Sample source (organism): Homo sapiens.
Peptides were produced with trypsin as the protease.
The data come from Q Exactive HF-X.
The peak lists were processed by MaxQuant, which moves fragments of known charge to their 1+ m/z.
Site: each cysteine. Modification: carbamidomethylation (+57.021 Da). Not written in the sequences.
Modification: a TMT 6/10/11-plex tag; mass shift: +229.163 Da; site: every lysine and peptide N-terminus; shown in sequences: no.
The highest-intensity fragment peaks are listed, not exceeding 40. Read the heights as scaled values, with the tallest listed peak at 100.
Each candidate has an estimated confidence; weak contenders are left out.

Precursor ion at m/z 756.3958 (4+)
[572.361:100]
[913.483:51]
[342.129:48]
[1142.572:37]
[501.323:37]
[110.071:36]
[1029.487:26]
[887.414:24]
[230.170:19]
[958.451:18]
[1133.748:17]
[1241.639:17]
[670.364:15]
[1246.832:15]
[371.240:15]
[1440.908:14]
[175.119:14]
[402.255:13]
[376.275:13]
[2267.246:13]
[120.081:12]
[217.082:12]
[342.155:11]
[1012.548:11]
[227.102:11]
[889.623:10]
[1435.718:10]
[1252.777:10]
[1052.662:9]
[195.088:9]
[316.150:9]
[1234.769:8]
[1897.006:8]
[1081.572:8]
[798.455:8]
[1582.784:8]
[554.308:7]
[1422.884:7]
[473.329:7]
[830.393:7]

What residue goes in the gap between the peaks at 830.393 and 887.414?
The gap equals 57.021 and corresponds to glycine (G), which has a residue mass of 57.021.

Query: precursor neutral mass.
The m/z less the proton mass (1.00728), all multiplied by 4, is 3021.554 Da.

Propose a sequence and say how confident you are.
#1 ATVAPEDVSEVIFGHVLAAGCGQNPVR, almost certain

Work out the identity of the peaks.
imm(H): 110.071
imm(F): 120.081
y1: 175.119
GH internal: 195.088
SE internal: 217.082
PE internal: 227.102
intact tag: 230.170
VSE internal: 316.150
PED internal: 342.129
FGH internal: 342.155
y3: 371.240
b2: 402.255
a3: 473.329
b3: 501.323
b4: 572.361
y6: 670.364
b6: 798.455
y7: 830.393
y8: 887.414
b7: 913.483
y9: 958.451
b8: 1012.548
y10: 1029.487
b9-H2O: 1081.572
y11: 1142.572
y12: 1241.639
y14: 1435.718
y15: 1582.784

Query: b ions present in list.
b2, b3, b4, b6, b7 and b8.

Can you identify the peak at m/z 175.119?
Peak m/z 175.119 -> y1: the last residue (R), charge 1+.

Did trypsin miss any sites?
None.

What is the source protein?
Acetyl-CoA acetyltransferase, cytosolic (ACAT2, Q9BWD1), residues 45 to 71.